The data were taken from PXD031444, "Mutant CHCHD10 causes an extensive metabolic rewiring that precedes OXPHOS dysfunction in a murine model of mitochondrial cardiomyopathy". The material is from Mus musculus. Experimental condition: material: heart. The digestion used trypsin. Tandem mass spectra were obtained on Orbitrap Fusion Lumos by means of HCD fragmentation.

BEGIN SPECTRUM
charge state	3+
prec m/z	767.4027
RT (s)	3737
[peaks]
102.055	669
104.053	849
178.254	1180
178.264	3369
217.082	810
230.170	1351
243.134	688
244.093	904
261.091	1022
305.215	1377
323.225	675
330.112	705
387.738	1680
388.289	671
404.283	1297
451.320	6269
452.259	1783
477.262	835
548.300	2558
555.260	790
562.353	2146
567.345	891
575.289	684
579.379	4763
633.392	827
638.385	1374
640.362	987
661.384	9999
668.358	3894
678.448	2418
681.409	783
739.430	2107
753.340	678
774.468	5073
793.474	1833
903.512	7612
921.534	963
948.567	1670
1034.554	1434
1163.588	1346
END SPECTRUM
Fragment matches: 102.055 [imm E]; 104.053 [imm M]; 217.082 [internal ES]; 243.134 [internal IE]; 244.093 [internal QD]; 261.091 [internal EM]; 305.215 [intact tag]; 451.320 [y1]; 477.262 [b2]; 548.300 [b3]; 562.353 [y2-NH3]; 579.379 [y2]; 633.392 [a4]; 661.384 [b4]; 678.448 [y3]; 774.468 [b5]; 793.474 [y4]; 903.512 [b6]; 921.534 [y5]; 1034.554 [b7]; 1163.588 [b8]
Proposed peptide: (tmtpro)-GDALIEMESEQDVQK(tmtpro)
Estimated probability: 99%
Share of listed intensity explained: 67%
Bonds covered: 12 of 14
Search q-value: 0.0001
From protein: G-rich sequence factor 1 (Grsf1, Q8C5Q4)
Precursor neutral mass: 2299.186 Da